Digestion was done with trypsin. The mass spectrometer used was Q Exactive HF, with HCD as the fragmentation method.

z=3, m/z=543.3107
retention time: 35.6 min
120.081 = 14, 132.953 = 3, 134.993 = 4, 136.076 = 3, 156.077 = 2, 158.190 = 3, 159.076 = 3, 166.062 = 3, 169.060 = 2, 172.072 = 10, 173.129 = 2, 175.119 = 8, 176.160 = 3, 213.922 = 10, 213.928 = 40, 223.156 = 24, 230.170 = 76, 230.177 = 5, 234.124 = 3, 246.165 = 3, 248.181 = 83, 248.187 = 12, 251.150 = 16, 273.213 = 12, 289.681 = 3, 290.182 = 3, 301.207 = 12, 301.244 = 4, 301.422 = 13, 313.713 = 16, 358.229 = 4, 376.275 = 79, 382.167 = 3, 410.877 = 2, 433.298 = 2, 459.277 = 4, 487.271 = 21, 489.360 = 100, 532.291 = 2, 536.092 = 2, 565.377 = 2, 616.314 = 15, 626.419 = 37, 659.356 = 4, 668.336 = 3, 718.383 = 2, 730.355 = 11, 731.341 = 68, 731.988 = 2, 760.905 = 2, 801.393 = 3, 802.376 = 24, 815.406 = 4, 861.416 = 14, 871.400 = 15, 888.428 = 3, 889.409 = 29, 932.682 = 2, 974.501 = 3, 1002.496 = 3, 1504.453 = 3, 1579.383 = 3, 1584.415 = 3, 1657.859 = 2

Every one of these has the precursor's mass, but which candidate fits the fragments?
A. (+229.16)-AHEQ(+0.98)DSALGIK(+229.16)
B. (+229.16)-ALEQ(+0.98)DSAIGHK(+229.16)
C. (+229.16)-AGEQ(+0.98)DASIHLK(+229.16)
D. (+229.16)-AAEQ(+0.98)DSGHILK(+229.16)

Choice C, (+229.16)-AGEQ(+0.98)DASIHLK(+229.16).

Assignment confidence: very high
Ion assignments: {"internal AS": 159.08, "internal IH-CO": 223.16, "tag ion": 230.17, "internal IH": 251.15, "a1": 273.21, "b1": 301.21, "y3²⁺": 313.71, "b2": 358.23, "y1": 376.28, "a3": 459.28, "b3": 487.27, "y2": 489.36, "b4": 616.31, "y3": 626.42, "b5": 731.34, "b6": 802.38, "a7": 861.42, "b7-H2O": 871.40, "b7": 889.41, "a8": 974.50, "b8": 1002.50}